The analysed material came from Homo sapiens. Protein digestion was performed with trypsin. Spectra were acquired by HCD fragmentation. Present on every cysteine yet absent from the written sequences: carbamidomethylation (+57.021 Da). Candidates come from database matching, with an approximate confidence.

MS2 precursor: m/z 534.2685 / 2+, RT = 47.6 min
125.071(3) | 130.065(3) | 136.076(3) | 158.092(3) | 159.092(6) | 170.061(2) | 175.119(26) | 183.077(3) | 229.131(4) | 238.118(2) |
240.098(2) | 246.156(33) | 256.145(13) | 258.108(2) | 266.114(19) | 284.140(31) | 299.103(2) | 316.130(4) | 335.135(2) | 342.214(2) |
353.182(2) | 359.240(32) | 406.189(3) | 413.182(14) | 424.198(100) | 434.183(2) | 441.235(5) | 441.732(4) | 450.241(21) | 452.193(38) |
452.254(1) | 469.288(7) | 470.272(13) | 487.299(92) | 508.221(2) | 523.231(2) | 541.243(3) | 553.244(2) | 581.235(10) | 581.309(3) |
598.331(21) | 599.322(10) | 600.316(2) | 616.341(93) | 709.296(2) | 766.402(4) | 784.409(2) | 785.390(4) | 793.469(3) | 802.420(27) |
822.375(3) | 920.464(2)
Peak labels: a4 at 424.20, y5 at 616.34, y4 at 487.30, b4 at 452.19, y2 at 246.16, y3 at 359.24, int. PW at 284.14, y6 at 802.42, y1 at 175.12, y7++ at 450.24, y5-H2O at 598.33, b3 at 266.11, int. PWE at 413.18, int. PW-CO at 256.15, y4-NH3 at 470.27, b5 at 581.24, y4-H2O at 469.29, Imm-W at 159.09, y7-H2O++ at 441.24, y7-NH3++ at 441.73, int. WE at 316.13, y2-NH3 at 229.13, y6-NH3 at 785.39, b7 at 822.38, int. PWEQ at 541.24, y1-NH3 at 158.09, b6 at 709.30, y6-H2O at 784.41, int. EQ at 258.11, y3-NH3 at 342.21, b4-H2O at 434.18, a5 at 553.24, int. EQ-H2O at 240.10, a3 at 238.12
Leading candidate: [-17.0265]-QGPWEQLAR
Estimated confidence: 0.99
Theoretical neutral mass: 1066.5196 Da
Precursor mass error: +2.7 ppm
Intensity explained: 93%
Organism: Homo sapiens
Neutral mass: 1066.522 Da